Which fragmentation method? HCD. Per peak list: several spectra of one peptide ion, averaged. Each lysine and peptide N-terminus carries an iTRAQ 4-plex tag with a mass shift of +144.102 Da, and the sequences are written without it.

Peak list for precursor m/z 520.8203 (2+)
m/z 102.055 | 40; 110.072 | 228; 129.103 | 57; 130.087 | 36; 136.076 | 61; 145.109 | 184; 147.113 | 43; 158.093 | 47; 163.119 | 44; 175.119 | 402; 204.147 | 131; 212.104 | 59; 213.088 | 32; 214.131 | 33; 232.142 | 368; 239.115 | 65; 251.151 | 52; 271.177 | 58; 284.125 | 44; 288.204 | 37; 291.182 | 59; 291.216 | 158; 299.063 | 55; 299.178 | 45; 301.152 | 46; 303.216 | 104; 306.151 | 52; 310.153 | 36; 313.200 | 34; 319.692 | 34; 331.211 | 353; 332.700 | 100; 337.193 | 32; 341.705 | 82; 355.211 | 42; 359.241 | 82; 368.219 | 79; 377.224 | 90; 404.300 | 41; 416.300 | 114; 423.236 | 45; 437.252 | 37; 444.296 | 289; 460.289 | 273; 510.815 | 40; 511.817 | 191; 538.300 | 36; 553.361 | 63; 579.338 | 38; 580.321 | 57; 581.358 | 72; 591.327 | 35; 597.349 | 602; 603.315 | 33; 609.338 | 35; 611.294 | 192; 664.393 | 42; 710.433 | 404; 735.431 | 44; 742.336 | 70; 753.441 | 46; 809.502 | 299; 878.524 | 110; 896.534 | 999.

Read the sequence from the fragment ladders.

The 2+ precursor ion, m/z 520.8203, has neutral mass 1039.626 Da.

y ions read from the C-terminal end; the starting point is water plus a proton (19.018):
y1 175.119: +156.101 = R
y2 288.204: +113.085 = L/I
y3 359.241: +71.037 = A
y4 460.289: +101.048 = T
y5 597.349: +137.060 = H
y6 710.433: +113.084 = L/I
y7 809.502: +99.069 = V
Step from the final y ion to the whole peptide (MH+): 231.13 = S with the terminal +144.10

We read the b series from the N-terminus, starting from a proton (1.007):
b1 232.142: +231.135 = S with the terminal +144.10
b2 331.211: +99.069 = V
b3 444.296: +113.085 = L/I
b4 581.358: +137.062 = H
b6 753.441: +172.083 = a mass that would fit A + T
Last b -> MH+ - H2O (whole peptide): 269.18 = a mass that would fit L/I + R

The matching sequence is SVLHTALR, which has a calculated mass of 1039.626 Da. The mass differences alone cannot distinguish L from I.

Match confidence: 0.99
Peaks accounted for:
- immonium H, 110.072
- intact tag, 145.109
- y1-NH3, 158.093
- y1, 175.119
- a1, 204.147
- b1, 232.142
- internal-HT, 239.115
- internal-LH, 251.151
- y2-NH3, 271.177
- y2, 288.204
- b4²⁺, 291.182
- y5²⁺, 299.178
- a2, 303.216
- internal-HTA, 310.153
- b2-H2O, 313.200
- b2, 331.211
- b5-H2O²⁺, 332.700
- b5²⁺, 341.705
- y3, 359.241
- b6-H2O²⁺, 368.219
- b6²⁺, 377.224
- a3, 416.300
- internal-LHTA, 423.236
- b3, 444.296
- y4, 460.289
- prec-H2O²⁺, 511.817
- a4, 553.361
- y5-H2O, 579.338
- y5-NH3, 580.321
- b4, 581.358
- y5, 597.349
- b5-H2O, 664.393
- y6, 710.433
- b6-H2O, 735.431
- b6, 753.441
- y7, 809.502